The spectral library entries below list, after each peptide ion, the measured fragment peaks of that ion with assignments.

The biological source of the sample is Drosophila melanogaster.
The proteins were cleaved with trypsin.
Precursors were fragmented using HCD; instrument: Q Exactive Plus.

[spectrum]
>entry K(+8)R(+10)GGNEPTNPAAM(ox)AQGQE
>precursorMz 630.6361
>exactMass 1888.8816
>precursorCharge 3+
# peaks
1122.553 : 147
972.499 : 299 b9
918.404 : 136 y9
899.451 : 537
879.468 : 214
871.923 : 451 b17^2
863.409 : 127 b17-17^2
839.923 : 178
835.453 : 149
828.412 : 117
816.406 : 124
807.894 : 396 b16^2
779.383 : 1000 b15^2
775.894 : 113
770.873 : 175 b15-17^2
747.384 : 319
723.867 : 232
715.353 : 641 b14^2
706.843 : 115 b14-17^2
701.357 : 249
700.356 : 171
683.356 : 156
679.835 : 978 b13^2
679.338 : 125
671.327 : 108 b13-17^2
660.355 : 244 b6
647.835 : 155
621.840 : 172
620.827 : 189
606.317 : 700 b12^2
597.805 : 125 b12-17^2
586.266 : 129 int. PAAM(ox)AQ
573.764 : 106
570.798 : 277 b11^2
538.932 : 289
486.753 : 546 b9^2
478.241 : 147 b9-17^2
477.748 : 111 b9-18^2
477.237 : 128
453.559 : 297
429.732 : 127 b8^2
404.547 : 123
380.203 : 104
360.159 : 155
343.133 : 373
333.141 : 160 y3
330.681 : 120 b6^2
316.114 : 638 y3-17
298.104 : 134
276.120 : 140 y2
269.171 : 153
259.093 : 418 y2-17
258.109 : 274 y2-18
254.150 : 128
241.082 : 198
219.080 : 130 int. AM(ox)
200.103 : 111 int. AQ
186.088 : 545 int. QG
169.061 : 155
157.134 : 106
155.127 : 198
148.061 : 675 y1
137.117 : 336
130.050 : 222 y1-18
Chance of being right: 99%

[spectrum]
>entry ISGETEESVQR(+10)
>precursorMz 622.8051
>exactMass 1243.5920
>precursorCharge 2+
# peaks
1131.517 : 488 y10
1130.518 : 27
1113.507 : 59 y10-18
1044.484 : 587 y9
1043.496 : 25
1026.473 : 46 y9-18
987.463 : 64 y8
858.420 : 511 y7
857.421 : 33
840.421 : 24
770.414 : 31
757.372 : 252 y6
628.330 : 238 y5
613.804 : 83 parent-18^2
613.362 : 24
604.798 : 29
594.811 : 27
566.262 : 66 y10^2
557.256 : 91 y10-18^2
513.741 : 61 y9-18^2
499.287 : 196 y4
488.239 : 25 b5
486.182 : 32
470.228 : 24 b5-18
429.714 : 56 y7^2
420.712 : 25 y7-18^2
412.255 : 53 y3
387.188 : 83 b4
375.151 : 38 int. SGET
359.193 : 64 a4
357.142 : 33
313.186 : 97 y2
288.119 : 37 int. GET
274.104 : 114 int. SGE
270.109 : 31 int. GET-18
258.145 : 55 b3
257.125 : 29
244.094 : 25
240.135 : 101 b3-18
240.098 : 62
239.095 : 35
231.098 : 31 int. ET
213.088 : 32 int. ET-18
201.124 : 394 b2
187.072 : 120 int. GE
185.128 : 122 y1
183.114 : 25 b2-18
175.119 : 27
173.129 : 359 a2
159.077 : 34 int. GE-28
147.113 : 41
145.061 : 40 int. SG
137.117 : 51
129.103 : 83
129.066 : 41
125.724 : 24
116.053 : 27
110.072 : 75
102.056 : 44 immonium E
101.072 : 83 immonium Q
97.240 : 26
95.380 : 27
90.095 : 37
86.097 : 1000 immonium L/I
Chance of being right: 99%

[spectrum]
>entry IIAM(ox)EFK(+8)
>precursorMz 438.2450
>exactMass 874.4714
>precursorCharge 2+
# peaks
779.407 : 20
762.413 : 67
754.398 : 15
672.850 : 12
667.369 : 12
649.313 : 478 y5
632.286 : 10 y5-17
599.354 : 219
598.354 : 13
577.370 : 11
564.331 : 17
549.633 : 23
549.300 : 20
542.331 : 10
530.307 : 17
511.939 : 17
502.245 : 60
434.245 : 12
431.239 : 10 y3
429.249 : 63
411.224 : 16
403.230 : 13
403.176 : 32
386.150 : 28
377.702 : 11
334.177 : 24
325.160 : 13 y5^2
302.195 : 38 y2
277.155 : 32
263.175 : 14
249.160 : 158
247.144 : 12
227.176 : 115 b2
219.150 : 21
213.160 : 14
201.123 : 18
199.181 : 513 a2
185.165 : 56
185.127 : 17 int. IA
175.119 : 40
170.060 : 16
159.092 : 64
155.127 : 29 y1
137.117 : 51 y1-18
137.104 : 29
136.076 : 127
130.065 : 21
120.081 : 67 immonium F
110.072 : 75
97.239 : 15
90.095 : 57
86.097 : 1000 immonium L/I
72.146 : 25
72.082 : 261
70.066 : 24
69.071 : 16
66.595 : 11
63.139 : 12
63.138 : 14
63.136 : 12
63.131 : 50
63.128 : 24
Chance of being right: 90%